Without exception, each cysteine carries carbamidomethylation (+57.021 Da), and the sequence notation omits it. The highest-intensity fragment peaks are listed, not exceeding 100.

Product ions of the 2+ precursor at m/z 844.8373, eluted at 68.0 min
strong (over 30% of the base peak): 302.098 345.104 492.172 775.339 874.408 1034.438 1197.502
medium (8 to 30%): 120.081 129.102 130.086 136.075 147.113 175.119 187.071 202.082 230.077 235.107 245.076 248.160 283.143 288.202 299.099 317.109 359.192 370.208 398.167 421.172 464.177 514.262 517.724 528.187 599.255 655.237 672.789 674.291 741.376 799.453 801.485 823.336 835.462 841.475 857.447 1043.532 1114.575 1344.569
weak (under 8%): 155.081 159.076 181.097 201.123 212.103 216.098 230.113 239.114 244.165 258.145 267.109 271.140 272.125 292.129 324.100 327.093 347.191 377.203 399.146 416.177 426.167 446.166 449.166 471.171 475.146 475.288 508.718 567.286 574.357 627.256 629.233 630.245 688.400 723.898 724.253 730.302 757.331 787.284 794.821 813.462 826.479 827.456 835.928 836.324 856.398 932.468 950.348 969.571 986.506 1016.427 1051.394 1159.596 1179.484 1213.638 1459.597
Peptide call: (carb)-GEDFYCVTCHETK
Probability correct: 0.90
Molecular formula: C70H101N19O26S2
Monoisotopic mass: 1687.6607 Da
Error: -0.4 ppm
Bonds covered: 12 of 12
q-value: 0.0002
Protein: Four and a half LIM domains protein 1 (FHL1, Q13642)
Neutral mass: 1687.660 Da
Assigned peaks: 120.08 -> F immonium, 129.10 -> y1-H2O, 130.09 -> y1-NH3, 136.08 -> Y immonium, 147.11 -> y1, 201.12 -> int VT, 202.08 -> a2, 230.08 -> b2, 239.11 -> int HE-CO, 245.08 -> int ED, 248.16 -> y2, 267.11 -> int HE, 317.11 -> a3, 324.10 -> int YC, 327.09 -> b3-H2O, 345.10 -> b3, 359.19 -> y3-H2O, 377.20 -> y3, 399.15 -> int TCH, 426.17 -> int DFY, 464.18 -> a4, 471.17 -> int FYC, 492.17 -> b4, 508.72 -> y8-H2O++, 514.26 -> y4, 517.72 -> y8++, 528.19 -> int TCHE, 599.26 -> y9++, 655.24 -> b5, 672.79 -> y10++, 674.29 -> y5, 730.30 -> y11++, 757.33 -> y6-H2O, 775.34 -> y6, 794.82 -> y12++, 836.32 -> parent-NH3++, 856.40 -> y7-H2O, 874.41 -> y7, 1016.43 -> y8-H2O, 1034.44 -> y8, 1179.48 -> y9-H2O, 1197.50 -> y9, 1344.57 -> y10, 1459.60 -> y11

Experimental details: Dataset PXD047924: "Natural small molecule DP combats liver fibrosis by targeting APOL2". organism=Homo sapiens. Conditions of this sample: strain: LX-2; material: hepatic stellate cells (live-cell labeling); comparison: 20 µM DP-PT probe versus 20 µM DP-PT probe plus 100 µM DP. Digestion: trypsin. Acquisition details: instrument Q Exactive, fragmentation HCD.